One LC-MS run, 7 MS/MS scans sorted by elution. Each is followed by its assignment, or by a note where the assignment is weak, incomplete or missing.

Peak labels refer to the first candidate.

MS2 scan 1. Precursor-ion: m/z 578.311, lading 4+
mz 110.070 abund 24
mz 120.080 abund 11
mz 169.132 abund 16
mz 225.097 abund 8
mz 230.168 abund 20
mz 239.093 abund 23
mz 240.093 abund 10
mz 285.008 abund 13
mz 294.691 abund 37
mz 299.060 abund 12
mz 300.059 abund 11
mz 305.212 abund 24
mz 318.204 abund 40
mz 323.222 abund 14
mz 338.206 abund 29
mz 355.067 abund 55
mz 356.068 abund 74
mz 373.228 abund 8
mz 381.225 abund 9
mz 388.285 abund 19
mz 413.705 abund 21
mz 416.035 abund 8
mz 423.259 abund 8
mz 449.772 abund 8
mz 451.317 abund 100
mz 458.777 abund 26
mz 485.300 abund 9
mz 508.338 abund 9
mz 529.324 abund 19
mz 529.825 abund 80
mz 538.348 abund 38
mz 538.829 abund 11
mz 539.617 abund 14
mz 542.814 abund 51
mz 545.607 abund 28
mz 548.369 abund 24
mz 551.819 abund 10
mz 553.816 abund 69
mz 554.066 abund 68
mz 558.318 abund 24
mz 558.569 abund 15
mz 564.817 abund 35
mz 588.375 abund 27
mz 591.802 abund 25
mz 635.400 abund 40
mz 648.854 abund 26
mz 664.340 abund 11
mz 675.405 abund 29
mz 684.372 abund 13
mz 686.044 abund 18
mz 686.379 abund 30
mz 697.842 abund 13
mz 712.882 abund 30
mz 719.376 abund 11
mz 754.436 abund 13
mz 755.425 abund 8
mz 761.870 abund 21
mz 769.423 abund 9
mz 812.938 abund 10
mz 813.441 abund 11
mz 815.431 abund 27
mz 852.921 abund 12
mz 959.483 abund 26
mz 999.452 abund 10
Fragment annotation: 451.32 [y1+ +K(+304.21)]; 588.38 [y2+ +H]; 294.69 [y2++]; 675.41 [y3+ +S]; 338.21 [y3++]; 423.26 [y5++ +GL]; 458.78 [y6++ +A]; 564.82 [y8++ +PD]; 591.80 [b4++]; 697.84 [b6++ +PD]; 761.87 [b8++ +AG]; 449.77 [y6-H2O++]; 485.30 [b3-H3PO4++]; 542.81 [b4-H3PO4++]; 648.85 [b6-H3PO4++]; 684.37 [b7-H3PO4++]; 712.88 [b8-H3PO4++]; 769.42 [b9-H3PO4++]; 812.94 [b10-H3PO4++]; 852.92 [b10-H2O++]; 553.82 [p-H3PO4++++]; 110.07 [H immonium]; 305.21 [whole tag]; 554.07 [p-H3PO4++++ isotope]; 813.44 [b10-H3PO4++ isotope]
Top candidate: (+304.21)-K(+304.21)YS(+79.97)DPDAGLSHK(+304.21), probability 99%
Modified residues: a TMTpro tag on the N-terminus, a TMTpro tag on K1, phosphorylation on S3 and a TMTpro tag on K12
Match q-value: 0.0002

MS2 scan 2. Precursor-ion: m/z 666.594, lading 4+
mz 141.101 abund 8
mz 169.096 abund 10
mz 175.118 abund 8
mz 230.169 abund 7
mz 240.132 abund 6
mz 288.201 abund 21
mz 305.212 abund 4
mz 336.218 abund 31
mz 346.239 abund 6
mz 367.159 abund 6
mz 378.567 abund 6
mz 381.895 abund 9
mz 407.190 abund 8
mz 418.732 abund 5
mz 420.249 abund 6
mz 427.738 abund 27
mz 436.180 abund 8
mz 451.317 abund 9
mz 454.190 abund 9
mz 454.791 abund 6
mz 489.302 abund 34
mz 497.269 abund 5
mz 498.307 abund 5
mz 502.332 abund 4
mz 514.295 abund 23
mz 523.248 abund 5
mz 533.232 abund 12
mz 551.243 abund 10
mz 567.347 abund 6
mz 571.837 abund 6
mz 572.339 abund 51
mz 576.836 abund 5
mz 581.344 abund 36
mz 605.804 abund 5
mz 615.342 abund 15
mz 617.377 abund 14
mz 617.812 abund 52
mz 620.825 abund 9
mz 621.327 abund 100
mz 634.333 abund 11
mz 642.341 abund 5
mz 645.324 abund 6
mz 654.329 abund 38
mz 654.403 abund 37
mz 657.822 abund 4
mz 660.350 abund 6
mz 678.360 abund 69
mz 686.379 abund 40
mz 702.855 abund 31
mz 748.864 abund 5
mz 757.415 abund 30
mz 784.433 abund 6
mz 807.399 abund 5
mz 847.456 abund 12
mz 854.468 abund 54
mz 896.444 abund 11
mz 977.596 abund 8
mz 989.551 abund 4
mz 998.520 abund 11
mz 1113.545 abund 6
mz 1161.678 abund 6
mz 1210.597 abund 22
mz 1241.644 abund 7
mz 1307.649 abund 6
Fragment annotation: 175.12 [y1+ +R]; 288.20 [y2+ +I]; 514.30 [y4+ +PE]; 615.34 [y5+ +T]; 686.38 [y6+ +A]; 757.42 [y7+ +A]; 854.47 [y8+ +P]; 427.74 [y8++]; 998.52 [y10+ +GS]; 1113.55 [y11+ +D]; 1210.60 [y12+ +P]; 605.80 [y12++]; 1307.65 [y13+ +P]; 654.33 [y13++]; 702.86 [y14++ +P]; 454.79 [b3++ +(+304.21)-GNK(+304.21)]; 497.27 [y4-NH3+]; 418.73 [y8-H2O++]; 645.32 [y13-H2O++]; 977.60 [b4-H3PO4+]; 489.30 [b4-H3PO4++]; 1161.68 [b6-H3PO4+]; 1241.64 [b6-H2O+]; 581.34 [b6-H3PO4++]; 621.33 [b6-H2O++]; 784.43 [b10-H3PO4++]; 896.44 [b12-H2O++]; 141.10 [PA-CO internal]; 169.10 [PA internal]; 240.13 [PAA internal]; 367.16 [PPDG internal]; 407.19 [PPPD internal]; 454.19 [PPDGS internal]; 551.24 [PPPDGS internal]; 305.21 [whole tag]
Top candidate: (+304.21)-GNK(+304.21)S(+79.97)PSPPPDGSPAATPEIR, probability 90%; or (+304.21)-GNK(+304.21)SPS(+79.97)PPPDGSPAATPEIR, probability 10%
Modified residues: a TMTpro tag on the N-terminus, a TMTpro tag on K3 and phosphorylation on S4

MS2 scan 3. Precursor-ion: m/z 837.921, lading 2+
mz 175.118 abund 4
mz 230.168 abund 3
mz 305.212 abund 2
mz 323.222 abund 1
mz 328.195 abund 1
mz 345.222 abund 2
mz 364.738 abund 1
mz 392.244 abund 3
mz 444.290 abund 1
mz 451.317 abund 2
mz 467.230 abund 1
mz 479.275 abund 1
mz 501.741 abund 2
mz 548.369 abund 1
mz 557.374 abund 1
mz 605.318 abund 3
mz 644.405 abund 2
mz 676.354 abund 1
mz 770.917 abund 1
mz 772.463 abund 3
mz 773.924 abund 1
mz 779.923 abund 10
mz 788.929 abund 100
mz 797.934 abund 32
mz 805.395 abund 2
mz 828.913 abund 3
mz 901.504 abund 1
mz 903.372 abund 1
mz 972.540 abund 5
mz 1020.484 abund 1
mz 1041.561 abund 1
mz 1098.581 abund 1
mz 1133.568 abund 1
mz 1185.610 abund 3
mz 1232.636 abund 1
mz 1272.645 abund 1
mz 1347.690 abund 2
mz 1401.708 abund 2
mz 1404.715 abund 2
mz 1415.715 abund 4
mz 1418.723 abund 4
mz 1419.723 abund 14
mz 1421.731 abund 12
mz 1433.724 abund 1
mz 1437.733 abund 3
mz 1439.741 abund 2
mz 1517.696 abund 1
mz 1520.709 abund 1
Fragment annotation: 175.12 [y1+ +R]; 345.22 [y3+ +GL]; 444.29 [y4+ +V]; 557.37 [y5+ +L]; 644.41 [y6+ +S]; 772.46 [y7+ +Q]; 901.50 [y8+ +E]; 972.54 [y9+ +A]; 392.24 [b1+ +(+304.21)-S]; 479.28 [b2+ +S]; 903.37 [b6+]; 328.20 [y3-NH3+]; 1041.56 [y10-H3PO4+]; 1098.58 [y11-H3PO4+]; 1185.61 [y12-H3PO4+]; 605.32 [b4-H3PO4+]; 676.35 [b5-H3PO4+]; 805.40 [b6-H3PO4+]; 1020.48 [b8-H3PO4+]; 1133.57 [b9-H3PO4+]; 1232.64 [b10-H3PO4+]; 788.93 [p-H3PO4++]; 828.91 [p-H2O++]; 305.21 [whole tag]
Top candidate: (+304.21)-SSGS(+79.97)AEQSLVGLR, probability 98%
Modified residues: a TMTpro tag on the N-terminus and phosphorylation on S4
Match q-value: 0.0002

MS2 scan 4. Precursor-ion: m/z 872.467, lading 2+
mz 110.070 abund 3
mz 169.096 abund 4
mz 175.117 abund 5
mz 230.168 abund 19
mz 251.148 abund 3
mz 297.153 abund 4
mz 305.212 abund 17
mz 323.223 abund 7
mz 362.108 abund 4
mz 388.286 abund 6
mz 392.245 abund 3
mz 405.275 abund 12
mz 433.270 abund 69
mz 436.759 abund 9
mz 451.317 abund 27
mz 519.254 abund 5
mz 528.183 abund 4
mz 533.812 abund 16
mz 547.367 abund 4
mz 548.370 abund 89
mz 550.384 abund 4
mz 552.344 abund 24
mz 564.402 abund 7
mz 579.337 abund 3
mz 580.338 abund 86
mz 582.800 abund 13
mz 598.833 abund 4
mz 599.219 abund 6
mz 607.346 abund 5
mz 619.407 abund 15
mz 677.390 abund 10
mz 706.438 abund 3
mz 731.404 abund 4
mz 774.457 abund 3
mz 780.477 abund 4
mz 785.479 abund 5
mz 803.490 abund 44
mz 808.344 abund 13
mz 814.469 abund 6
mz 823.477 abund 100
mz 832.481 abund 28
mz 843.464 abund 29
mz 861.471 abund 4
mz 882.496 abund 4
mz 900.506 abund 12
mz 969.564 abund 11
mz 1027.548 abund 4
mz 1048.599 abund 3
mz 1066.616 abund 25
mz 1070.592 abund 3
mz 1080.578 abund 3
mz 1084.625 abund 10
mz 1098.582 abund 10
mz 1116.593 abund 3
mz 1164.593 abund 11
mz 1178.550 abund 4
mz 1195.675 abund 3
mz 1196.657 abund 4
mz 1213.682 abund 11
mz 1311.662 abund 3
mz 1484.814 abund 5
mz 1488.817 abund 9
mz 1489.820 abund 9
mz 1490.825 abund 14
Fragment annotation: 451.32 [y1+ +K(+304.21)]; 548.37 [y2+ +P]; 619.41 [y3+ +A]; 706.44 [y4+ +S]; 803.49 [y5+ +P]; 1164.59 [y8+ +PPS(+79.97)]; 582.80 [y8++]; 1311.66 [y9+ +F]; 433.27 [b1+ +(+304.21)-Q]; 580.34 [b2+ +F]; 677.39 [b3+ +P]; 785.48 [y5-H2O+]; 436.76 [y6-H3PO4++]; 969.56 [y7-H3PO4+]; 1066.62 [y8-H3PO4+]; 533.81 [y8-H3PO4++]; 1213.68 [y9-H3PO4+]; 607.35 [y9-H3PO4++]; 843.46 [b5-H3PO4+]; 1027.55 [b7-H3PO4+]; 1098.58 [b8-H3PO4+]; 1178.55 [b8-H2O+]; 405.28 [a1+]; 552.34 [a2+]; 823.48 [p-H3PO4++]; 169.10 [AP internal]; 362.11 [PPS(+79.97) internal]; 305.21 [whole tag]
Top candidate: (+304.21)-QFPPS(+79.97)PSAPK(+304.21), probability 99%
Modified residues: a TMTpro tag on the N-terminus, phosphorylation on S5 and a TMTpro tag on K10
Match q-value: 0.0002

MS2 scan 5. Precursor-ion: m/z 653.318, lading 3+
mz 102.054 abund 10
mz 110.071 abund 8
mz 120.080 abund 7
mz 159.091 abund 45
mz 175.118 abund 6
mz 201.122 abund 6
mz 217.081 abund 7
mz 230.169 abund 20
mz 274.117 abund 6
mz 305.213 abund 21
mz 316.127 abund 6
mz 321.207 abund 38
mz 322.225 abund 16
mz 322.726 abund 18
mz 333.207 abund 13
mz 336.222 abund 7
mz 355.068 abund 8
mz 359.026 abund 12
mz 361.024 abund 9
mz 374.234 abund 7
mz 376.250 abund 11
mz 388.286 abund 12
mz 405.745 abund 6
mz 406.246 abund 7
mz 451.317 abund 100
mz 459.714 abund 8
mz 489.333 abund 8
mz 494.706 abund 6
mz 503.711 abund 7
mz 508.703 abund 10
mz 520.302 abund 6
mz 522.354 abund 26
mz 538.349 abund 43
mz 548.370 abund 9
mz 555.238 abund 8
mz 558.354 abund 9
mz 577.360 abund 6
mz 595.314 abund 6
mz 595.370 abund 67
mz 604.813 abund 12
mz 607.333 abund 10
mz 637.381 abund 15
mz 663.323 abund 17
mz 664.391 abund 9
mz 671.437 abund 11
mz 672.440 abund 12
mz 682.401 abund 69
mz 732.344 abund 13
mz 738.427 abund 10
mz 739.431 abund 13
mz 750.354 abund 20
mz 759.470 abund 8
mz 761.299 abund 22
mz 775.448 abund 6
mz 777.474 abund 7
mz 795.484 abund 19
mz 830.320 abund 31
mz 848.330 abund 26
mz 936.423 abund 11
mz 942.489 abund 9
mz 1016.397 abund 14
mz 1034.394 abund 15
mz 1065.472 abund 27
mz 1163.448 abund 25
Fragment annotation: 451.32 [y1+ +K(+304.21)]; 538.35 [y2+ +S]; 595.37 [y3+ +G]; 682.40 [y4+ +S]; 795.48 [y5+ +L]; 761.30 [b4+]; 848.33 [b5+ +S]; 1163.45 [b7+ +WE]; 577.36 [y3-H2O+]; 664.39 [y4-H2O+]; 777.47 [y5-H2O+]; 663.32 [b4-H3PO4+]; 750.35 [b5-H3PO4+]; 830.32 [b5-H2O+]; 1016.40 [b6-H2O+]; 1065.47 [b7-H3PO4+]; 201.12 [LS internal]; 274.12 [SW internal]; 316.13 [WE internal]; 102.05 [E immonium]; 159.09 [W immonium]; 305.21 [whole tag]
Top candidate: (+304.21)-S(+79.97)SSDSWELSGSK(+304.21), probability 45%; or (+304.21)-SS(+79.97)SDSWELSGSK(+304.21), probability 30%; or (+304.21)-SSS(+79.97)DSWELSGSK(+304.21), probability 25%

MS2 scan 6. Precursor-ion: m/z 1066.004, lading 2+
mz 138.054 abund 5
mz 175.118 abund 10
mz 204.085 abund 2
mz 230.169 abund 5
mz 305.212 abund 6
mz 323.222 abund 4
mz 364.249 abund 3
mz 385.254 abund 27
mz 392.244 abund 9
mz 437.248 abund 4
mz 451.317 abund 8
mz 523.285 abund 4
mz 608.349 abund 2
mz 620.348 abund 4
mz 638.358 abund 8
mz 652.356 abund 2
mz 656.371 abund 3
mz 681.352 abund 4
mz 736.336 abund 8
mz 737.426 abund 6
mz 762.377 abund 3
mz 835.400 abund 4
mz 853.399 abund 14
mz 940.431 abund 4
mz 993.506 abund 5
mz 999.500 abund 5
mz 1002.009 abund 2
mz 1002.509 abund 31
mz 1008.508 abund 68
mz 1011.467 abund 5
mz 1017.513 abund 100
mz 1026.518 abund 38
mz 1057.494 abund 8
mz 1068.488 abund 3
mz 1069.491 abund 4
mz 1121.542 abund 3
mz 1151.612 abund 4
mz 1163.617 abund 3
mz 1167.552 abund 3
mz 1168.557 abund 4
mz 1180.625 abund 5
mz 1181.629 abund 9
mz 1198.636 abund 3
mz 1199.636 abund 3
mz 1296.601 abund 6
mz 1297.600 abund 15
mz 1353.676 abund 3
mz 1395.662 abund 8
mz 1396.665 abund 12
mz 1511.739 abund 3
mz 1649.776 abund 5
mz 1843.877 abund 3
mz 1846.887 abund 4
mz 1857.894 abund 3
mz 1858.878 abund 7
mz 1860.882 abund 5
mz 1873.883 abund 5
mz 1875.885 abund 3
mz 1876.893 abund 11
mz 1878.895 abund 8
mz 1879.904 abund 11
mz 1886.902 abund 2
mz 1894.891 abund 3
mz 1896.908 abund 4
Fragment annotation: 175.12 [y1+ +R]; 385.25 [y3+ +PL]; 736.34 [y6+ +PSS(+79.97)]; 835.40 [y7+ +V]; 392.24 [b1+ +(+304.21)-S]; 523.29 [b2+ +M]; 681.35 [b4+ +GT]; 853.40 [b6+ +GD]; 940.43 [b7+ +S]; 1011.47 [b8+ +A]; 1068.49 [b9+ +G]; 1167.55 [b10+ +V]; 1296.60 [b11+ +E]; 1395.66 [b12+ +V]; 638.36 [y6-H3PO4+]; 737.43 [y7-H3PO4+]; 1180.63 [y12-H3PO4+]; 364.25 [a1+]; 1057.49 [p-NH3++]; 305.21 [whole tag]; 1069.49 [b9+ isotope]; 1396.67 [b12+ isotope]
Top candidate: (+304.21)-SMGTGDSAGVEVPSS(+79.97)PLR, probability 90%; or (+304.21)-SMGTGDSAGVEVPS(+79.97)SPLR, probability 10%
Modified residues: a TMTpro tag on the N-terminus and phosphorylation on S15

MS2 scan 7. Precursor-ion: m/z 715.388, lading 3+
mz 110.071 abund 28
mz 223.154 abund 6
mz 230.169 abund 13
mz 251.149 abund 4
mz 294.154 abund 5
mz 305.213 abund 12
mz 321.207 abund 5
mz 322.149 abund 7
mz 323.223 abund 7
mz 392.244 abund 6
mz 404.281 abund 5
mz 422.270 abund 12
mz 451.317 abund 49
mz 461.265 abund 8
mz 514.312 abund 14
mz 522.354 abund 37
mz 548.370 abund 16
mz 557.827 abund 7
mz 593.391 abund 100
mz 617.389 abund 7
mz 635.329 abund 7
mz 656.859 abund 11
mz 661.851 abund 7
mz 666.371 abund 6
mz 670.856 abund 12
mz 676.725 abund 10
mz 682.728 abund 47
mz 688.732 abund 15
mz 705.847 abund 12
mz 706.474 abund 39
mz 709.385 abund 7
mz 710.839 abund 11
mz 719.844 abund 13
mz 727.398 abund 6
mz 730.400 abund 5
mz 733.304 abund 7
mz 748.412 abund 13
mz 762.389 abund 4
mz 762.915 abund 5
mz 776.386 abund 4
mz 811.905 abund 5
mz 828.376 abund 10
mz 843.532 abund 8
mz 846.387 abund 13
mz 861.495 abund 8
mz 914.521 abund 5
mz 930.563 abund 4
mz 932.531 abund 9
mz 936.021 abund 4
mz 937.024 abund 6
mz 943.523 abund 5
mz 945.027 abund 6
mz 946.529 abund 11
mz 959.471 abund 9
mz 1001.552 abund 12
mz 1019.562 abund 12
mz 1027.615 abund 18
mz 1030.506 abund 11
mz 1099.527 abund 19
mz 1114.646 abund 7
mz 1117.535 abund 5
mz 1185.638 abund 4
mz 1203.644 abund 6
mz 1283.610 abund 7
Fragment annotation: 451.32 [y1+ +K(+304.21)]; 522.35 [y2+ +A]; 593.39 [y3+ +A]; 706.47 [y4+ +I]; 843.53 [y5+ +H]; 422.27 [y5++]; 930.56 [y6+ +S]; 1027.62 [y7+ +P]; 514.31 [y7++]; 1114.65 [y8+ +S]; 557.83 [y8++]; 392.24 [b1+ +(+304.21)-S]; 733.30 [b4+ +S(+79.97)SS]; 846.39 [b5+ +L]; 959.47 [b6+ +L]; 1030.51 [b7+ +A]; 1117.54 [b8+ +S]; 719.84 [b11++ +PSH]; 776.39 [b12++ +I]; 811.91 [b13++ +A]; 461.27 [b2-H3PO4+]; 635.33 [b4-H3PO4+]; 748.41 [b5-H3PO4+]; 828.38 [b5-H2O+]; 861.50 [b6-H3PO4+]; 932.53 [b7-H3PO4+]; 1019.56 [b8-H3PO4+]; 1099.53 [b8-H2O+]; 1203.64 [b10-H3PO4+]; 1283.61 [b10-H2O+]; 670.86 [b11-H3PO4++]; 710.84 [b11-H2O++]; 727.40 [b12-H3PO4++]; 762.92 [b13-H3PO4++]; 682.73 [p-H3PO4+++]; 709.39 [p-H2O+++]; 223.15 [HI-CO internal]; 251.15 [HI internal]; 322.15 [PSH internal]; 110.07 [H immonium]; 305.21 [whole tag]
Top candidate: (+304.21)-SS(+79.97)SSLLASPSHIAAK(+304.21), probability 60%; or (+304.21)-SSS(+79.97)SLLASPSHIAAK(+304.21), probability 25%; or (+304.21)-S(+79.97)SSSLLASPSHIAAK(+304.21), probability 5%

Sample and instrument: Conditions of this sample: fraction: 5. Proteolysis: trypsin. Fragmented by HCD.